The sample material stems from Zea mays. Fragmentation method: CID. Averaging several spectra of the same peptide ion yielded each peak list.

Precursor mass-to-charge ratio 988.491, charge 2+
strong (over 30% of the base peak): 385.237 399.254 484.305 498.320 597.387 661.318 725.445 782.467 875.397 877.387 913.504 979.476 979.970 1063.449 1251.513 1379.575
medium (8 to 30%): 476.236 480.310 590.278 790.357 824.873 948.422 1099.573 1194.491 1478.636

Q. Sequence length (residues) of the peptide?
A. Residues: 19.

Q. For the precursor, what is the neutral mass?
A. The expression (m/z − 1.00728) × 2 evaluates to 1974.967 Da.

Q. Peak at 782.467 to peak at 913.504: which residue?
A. Gap 131.037: methionine (M), residue mass 131.040.

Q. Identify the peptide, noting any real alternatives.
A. ILTAVVQGMN[Deamidated]ASEANSDVR
Certainty: 0.99

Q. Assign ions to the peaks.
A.
498.320	b5
597.387	b6
725.445	b7
1063.449	y10
1251.513	y12
877.387	y8
979.970	parent-NH3²⁺
913.504	b9
979.476	parent-H2O²⁺
1379.575	y13
875.397	y17²⁺
782.467	b8
661.318	y6
385.237	int. LTAV
399.254	b4
790.357	y7
480.310	b5-H2O
948.422	y9
1478.636	y14
590.278	y5
824.873	y16²⁺
476.236	y4
1194.491	y11
1099.573	b11

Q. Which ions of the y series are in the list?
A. y4, y5, y6, y7, y8, y9, y10, y11, y12, y13, y14, y16 and y17.